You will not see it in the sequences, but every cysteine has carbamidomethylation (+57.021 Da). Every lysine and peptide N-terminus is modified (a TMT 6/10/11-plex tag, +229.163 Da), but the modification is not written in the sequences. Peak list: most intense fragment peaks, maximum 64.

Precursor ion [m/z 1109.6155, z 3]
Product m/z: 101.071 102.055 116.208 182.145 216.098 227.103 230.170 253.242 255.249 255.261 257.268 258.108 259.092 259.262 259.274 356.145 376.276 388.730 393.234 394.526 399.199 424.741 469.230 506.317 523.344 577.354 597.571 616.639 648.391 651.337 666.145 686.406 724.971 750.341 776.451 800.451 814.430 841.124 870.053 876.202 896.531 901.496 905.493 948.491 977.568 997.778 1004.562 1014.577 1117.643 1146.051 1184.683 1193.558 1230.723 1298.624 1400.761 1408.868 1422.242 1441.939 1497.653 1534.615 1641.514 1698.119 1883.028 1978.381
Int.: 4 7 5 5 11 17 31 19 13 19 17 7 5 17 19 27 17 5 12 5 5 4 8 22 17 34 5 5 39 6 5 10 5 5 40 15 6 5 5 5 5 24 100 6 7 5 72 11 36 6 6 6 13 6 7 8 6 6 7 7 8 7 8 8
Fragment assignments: 101.071 Imm-Q, 102.055 Imm-E, 216.098 NT internal, 227.103 PE internal, 230.170 whole tag, 258.108 QE internal, 259.092 EE internal, 356.145 PEE internal, 376.276 y(1)+, 393.234 b(1)+, 469.230 PEEL internal, 506.317 b(2)+, 523.344 y(2)+, 577.354 b(3)+, 648.391 b(4)+, 686.406 y(3)+, 776.451 b(5)+, 800.451 y(4)+, 901.496 y(5)+, 905.493 b(6)+, 1004.562 b(7)+, 1014.577 y(6)+, 1117.643 b(8)+, 1184.683 y(8)+, 1230.723 b(9)+
Assignment: YLAAQEVILTPEELQNTAVITNYFK
Est. probability: 0.99
Modifications: only the fixed ones; Formula: C148[13C]8H246N32[15N]2O45; Theoretical neutral mass: 3325.8215 Da; Precursor error: +0.9 ppm; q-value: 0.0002; Protein: Carnitine O-palmitoyltransferase 2 (MGAL_10B052332, A0A8B6EIF1); Taxon: Mytilus galloprovincialis; Precursor neutral mass: 3325.825 Da

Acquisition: The sample was obtained from Mytilus galloprovincialis. Experimental condition: material: oocytes; multiplexed conditions: seawater control, DMSO 1.5 M, ethylene glycol 1.5 M, each cryoprotectant with flash freezing or monitored slow freezing; fraction: 6. The proteins were cleaved with trypsin. For these measurements the instrument was LTQ Orbitrap Elite.